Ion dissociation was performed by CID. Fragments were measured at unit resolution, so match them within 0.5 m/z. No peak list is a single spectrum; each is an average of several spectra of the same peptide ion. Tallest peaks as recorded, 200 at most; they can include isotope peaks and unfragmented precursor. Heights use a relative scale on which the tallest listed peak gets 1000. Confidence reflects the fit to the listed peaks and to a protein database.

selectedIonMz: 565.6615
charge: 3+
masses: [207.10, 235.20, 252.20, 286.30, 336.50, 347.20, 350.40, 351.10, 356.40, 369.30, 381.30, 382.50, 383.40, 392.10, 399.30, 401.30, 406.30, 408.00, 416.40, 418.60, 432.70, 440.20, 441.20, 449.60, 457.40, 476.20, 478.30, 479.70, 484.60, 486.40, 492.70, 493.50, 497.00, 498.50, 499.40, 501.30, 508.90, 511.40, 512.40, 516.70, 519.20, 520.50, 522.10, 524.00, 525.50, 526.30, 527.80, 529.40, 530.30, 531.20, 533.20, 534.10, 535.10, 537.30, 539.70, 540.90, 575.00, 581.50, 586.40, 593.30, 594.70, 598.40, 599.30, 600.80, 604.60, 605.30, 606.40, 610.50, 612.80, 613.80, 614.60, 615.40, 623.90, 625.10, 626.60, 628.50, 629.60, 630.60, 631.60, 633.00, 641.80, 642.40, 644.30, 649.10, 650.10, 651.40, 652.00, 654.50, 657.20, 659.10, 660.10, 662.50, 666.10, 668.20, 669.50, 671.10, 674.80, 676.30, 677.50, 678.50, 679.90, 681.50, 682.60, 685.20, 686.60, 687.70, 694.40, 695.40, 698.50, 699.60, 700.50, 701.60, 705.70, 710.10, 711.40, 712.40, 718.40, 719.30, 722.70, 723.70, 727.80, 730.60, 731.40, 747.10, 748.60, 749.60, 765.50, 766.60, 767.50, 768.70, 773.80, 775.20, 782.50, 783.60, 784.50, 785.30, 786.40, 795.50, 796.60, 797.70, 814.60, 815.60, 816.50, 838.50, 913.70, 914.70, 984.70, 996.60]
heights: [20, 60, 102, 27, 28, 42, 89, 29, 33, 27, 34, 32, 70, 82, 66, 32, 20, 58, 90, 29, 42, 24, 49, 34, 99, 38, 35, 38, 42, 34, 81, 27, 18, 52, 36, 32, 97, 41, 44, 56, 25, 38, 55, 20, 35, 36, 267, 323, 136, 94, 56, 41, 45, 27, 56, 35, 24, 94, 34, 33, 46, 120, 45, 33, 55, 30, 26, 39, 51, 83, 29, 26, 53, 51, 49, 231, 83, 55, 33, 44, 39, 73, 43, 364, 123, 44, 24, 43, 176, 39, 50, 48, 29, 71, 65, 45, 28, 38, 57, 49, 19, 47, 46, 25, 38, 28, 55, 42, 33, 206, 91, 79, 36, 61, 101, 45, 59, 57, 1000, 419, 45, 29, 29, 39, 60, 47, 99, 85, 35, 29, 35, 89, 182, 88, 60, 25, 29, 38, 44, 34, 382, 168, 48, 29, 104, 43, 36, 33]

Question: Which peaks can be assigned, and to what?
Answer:
416.40: y3 +RLK
529.40: y4 +L
628.50: y5 +V
699.60: y6 +A
350.40: y6^2
814.60: y7 +D
913.70: y8 +V
457.40: y8^2
984.70: y9 +A
613.80: y11^2 +QL
649.10: y12^2 +A
722.70: y13^2 +F
527.80: y14^3 +H
252.20: b2 +NH
598.40: b5 +FAQ
711.40: b6 +L
782.50: b7 +A
392.10: b7^2
996.60: b9 +VD
775.20: b14^2
765.50: b7-17
530.30: y4 M+1
599.30: b5 M+1
629.60: y5 M+1
700.50: y6 M+1
712.40: b6 M+1
783.60: b7 M+1
815.60: y7 M+1
914.70: y8 M+1

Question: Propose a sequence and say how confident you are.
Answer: NHFAQLAVDAVLRLK (very strong)

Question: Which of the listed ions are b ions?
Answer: b2, b5, b6, b7, b9 and b14.